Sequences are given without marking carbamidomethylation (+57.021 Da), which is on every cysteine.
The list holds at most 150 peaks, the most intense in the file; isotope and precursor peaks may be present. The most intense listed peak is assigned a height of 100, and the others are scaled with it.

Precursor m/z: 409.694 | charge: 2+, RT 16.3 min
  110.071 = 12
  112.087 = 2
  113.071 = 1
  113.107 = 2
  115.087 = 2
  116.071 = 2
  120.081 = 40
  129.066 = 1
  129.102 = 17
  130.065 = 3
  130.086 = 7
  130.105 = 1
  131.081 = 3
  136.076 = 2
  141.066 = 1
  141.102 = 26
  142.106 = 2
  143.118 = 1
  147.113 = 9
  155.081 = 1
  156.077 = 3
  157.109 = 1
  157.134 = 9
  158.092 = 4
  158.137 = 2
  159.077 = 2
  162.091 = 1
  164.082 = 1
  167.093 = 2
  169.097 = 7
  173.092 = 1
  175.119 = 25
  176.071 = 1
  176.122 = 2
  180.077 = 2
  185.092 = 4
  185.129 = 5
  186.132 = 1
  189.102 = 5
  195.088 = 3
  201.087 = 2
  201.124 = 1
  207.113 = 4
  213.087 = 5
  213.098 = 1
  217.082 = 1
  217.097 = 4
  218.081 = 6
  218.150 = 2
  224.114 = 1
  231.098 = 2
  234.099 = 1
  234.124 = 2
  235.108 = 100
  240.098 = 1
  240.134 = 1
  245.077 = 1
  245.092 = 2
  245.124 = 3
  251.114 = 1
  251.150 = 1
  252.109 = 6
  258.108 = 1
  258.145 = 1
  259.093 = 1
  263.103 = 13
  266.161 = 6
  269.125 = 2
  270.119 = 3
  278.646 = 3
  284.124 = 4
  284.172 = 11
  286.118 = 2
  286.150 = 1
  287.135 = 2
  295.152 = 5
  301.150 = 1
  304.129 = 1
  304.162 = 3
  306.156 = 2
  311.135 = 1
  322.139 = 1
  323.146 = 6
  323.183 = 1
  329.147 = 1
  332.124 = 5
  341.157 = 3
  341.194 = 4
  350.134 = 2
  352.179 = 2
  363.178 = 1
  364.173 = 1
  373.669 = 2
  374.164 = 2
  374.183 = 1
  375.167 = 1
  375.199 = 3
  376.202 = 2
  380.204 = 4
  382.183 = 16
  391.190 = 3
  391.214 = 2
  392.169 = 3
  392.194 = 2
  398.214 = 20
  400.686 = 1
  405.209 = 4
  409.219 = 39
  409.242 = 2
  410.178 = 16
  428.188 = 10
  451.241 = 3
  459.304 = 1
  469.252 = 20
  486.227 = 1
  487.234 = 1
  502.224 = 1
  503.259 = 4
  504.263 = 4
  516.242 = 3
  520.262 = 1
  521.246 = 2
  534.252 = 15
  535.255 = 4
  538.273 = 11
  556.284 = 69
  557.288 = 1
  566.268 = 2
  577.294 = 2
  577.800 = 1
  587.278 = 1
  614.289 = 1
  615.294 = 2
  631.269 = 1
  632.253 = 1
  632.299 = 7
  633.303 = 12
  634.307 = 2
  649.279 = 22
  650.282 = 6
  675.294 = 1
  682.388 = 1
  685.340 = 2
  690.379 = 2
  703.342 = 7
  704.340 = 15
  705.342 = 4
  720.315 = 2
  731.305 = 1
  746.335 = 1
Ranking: {"N[Deamidated]FSAGGHK": "very strong, 99%"}
Mods: deamidation on N1
Elemental formula: C35H51N11O12
Monoisotopic mass: 817.3719 Da
Intensity explained: 47%
Backbone bonds with an ion: 7 of 7
Species: Homo sapiens
Neutral mass: 817.373 Da
Peak assignments: imm(H) (110.071), imm(F) (120.081), int. AG (129.066), y1-H2O+ (129.102), y1-NH3+ (130.086), y1-H2O+ isotope (130.105), int. SA-CO (131.081), int. SA-H2O (141.066), y1+ (147.113), int. SA (159.077), int. GH-CO (167.093), int. GH (195.088), a2+ (235.108), b2-H2O+ (245.092), int. GGH (252.109), b2+ (263.103), y2-H2O+ (266.161), y6++ (278.646), y2+ (284.172), a3+ (322.139), int. AGGH (323.146), y3-H2O+ (323.183), b3-H2O+ (332.124), y3+ (341.194), b3+ (350.134), y7++ (352.179), y4-H2O+ (380.204), y4+ (398.214), precursor-H2O++ (400.686), y5+ (469.252), y6-H2O+ (538.273), y6+ (556.284), y6+ isotope (557.288), y7-H2O+ (685.340)

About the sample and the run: Derived from Homo sapiens. Conditions of this sample: clinical group: histologically normal; time: adult; material: heart; extract: SDS-PAGE gel protein fractionation; method: gel fractionation, LTQ Orbitrap Elite; fraction: 16. Protease for the digest: trypsin. Ion dissociation was performed by HCD.